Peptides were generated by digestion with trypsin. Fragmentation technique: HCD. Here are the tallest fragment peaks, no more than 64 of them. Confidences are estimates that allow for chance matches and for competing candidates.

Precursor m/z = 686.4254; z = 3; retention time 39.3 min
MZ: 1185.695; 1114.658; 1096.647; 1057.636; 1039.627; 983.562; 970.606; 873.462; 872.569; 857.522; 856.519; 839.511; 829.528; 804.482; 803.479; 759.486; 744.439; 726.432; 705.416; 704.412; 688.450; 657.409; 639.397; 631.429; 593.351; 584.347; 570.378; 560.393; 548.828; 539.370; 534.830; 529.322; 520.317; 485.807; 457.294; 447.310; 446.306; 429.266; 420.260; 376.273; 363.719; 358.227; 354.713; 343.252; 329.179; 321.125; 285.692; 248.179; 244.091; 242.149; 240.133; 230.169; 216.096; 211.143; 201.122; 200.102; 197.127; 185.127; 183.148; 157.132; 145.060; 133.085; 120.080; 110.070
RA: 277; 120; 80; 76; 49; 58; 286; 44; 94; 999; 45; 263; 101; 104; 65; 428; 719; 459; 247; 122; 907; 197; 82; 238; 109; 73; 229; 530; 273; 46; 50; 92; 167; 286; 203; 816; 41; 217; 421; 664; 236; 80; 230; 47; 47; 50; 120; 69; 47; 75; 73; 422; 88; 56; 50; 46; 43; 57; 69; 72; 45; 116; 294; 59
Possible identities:
#1 (+229.16)-QVLSSLLSGALAGALAK(+229.16) [99%]
PTMs: a TMT 6/10/11-plex tag on the N-terminus and a TMT 6/10/11-plex tag on K17
Elemental formula: C87[13C]8H167N21[15N]2O26
Theoretical neutral mass: 2056.2662 Da
Bonds covered: 16 of 16
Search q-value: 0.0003
Observed mass: 2056.254 Da
Order not fixed by the main ion series: none
Assignments: 376.273 y1 | 447.310 y2 | 560.393 y3 | 631.429 y4 | 688.450 y5 | 759.486 y6 | 872.569 y7 | 358.227 b1 | 457.294 b2 | 570.378 b3 | 657.409 b4 | 744.439 b5 | 857.522 b6 | 970.606 b7 | 1057.636 b8 | 1114.658 b9 | 1185.695 b10 | 639.397 b4-H2O | 726.432 b5-H2O | 839.511 b6-H2O | 1039.627 b8-H2O | 1096.647 b9-H2O | 829.528 a6 | 145.060 internal SG | 157.132 internal AL-CO | 185.127 internal AL | 200.102 internal AGA | 201.122 internal LS | 216.096 internal SGA | 242.149 internal GAL | 329.179 internal LSGA | 230.169 tag ion